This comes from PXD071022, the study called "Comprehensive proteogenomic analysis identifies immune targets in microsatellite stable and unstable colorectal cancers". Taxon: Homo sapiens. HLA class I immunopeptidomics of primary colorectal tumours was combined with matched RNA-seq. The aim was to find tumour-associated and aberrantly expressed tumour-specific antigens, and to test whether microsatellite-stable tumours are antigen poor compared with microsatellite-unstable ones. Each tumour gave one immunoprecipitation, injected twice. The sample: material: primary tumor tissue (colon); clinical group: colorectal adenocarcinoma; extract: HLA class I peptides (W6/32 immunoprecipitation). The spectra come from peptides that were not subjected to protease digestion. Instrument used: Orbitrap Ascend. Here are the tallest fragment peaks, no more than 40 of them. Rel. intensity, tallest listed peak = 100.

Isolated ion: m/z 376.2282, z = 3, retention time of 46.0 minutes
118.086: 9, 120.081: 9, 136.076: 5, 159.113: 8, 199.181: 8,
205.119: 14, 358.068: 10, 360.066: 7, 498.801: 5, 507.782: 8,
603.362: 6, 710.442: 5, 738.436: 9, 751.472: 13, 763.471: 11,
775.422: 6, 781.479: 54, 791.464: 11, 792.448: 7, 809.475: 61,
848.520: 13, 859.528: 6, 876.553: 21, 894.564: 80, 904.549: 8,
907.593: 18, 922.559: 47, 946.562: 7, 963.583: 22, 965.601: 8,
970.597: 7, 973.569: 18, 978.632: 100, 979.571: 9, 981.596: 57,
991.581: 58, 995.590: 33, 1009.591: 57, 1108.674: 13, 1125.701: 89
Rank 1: QPRRISAISV (highly likely)
Molecular formula: C48H87N17O14
Calculated monoisotopic mass: 1125.6618 Da
Intensity explained: 51%
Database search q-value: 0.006
Residues the ladder does not order: Q1-S6
Ion assignments:
| m/z | ion |
|---|---|
| 894.564 | a8 |
| 809.475 | b7 |
| 991.581 | b9-H2O |
| 1009.591 | b9 |
| 981.596 | a9 |
| 781.479 | a7 |
| 922.559 | b8 |
| 205.119 | y2 |
| 791.464 | b7-H2O |
| 118.086 | y1 |
| 738.436 | b6 |
| 904.549 | b8-H2O |
| 792.448 | b7-NH3 |
| 710.442 | a6 |